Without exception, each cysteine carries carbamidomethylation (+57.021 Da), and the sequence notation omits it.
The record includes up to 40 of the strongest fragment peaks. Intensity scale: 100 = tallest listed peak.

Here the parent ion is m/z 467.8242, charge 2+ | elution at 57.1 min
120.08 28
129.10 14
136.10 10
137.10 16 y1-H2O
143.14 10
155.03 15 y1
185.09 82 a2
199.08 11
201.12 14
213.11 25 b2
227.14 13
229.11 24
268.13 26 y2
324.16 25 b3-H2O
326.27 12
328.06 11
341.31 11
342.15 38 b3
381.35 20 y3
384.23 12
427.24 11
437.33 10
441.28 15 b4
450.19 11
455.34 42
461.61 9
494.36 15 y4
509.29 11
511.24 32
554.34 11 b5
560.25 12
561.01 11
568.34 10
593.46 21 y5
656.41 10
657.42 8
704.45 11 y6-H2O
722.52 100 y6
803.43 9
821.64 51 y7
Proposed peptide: IVEVLLIK(+8)
Probability correct: 99%
Close rivals: none in contention
Modifications: a heavy SILAC label on K8 | Explained intensity: 57% | Cleavages seen: 7 of 7 | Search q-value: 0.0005 | Organism: Homo sapiens | Order taken from the database: none

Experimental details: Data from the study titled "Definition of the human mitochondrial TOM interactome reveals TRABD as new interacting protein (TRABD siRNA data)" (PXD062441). Sample: Homo sapiens. Sample details: strain: HEK293 Flp-In T-REx; material: whole cell lysate; medium: SILAC DMEM high glucose with 10% dialyzed FBS; time: 72 h after siRNA transfection; silac mix: TRABD siRNA versus non-targeting siRNA. enzyme=trypsin. The instrument in this experiment was Orbitrap Ascend; ions were fragmented by HCD. Fragment tolerance: 0.5 m/z.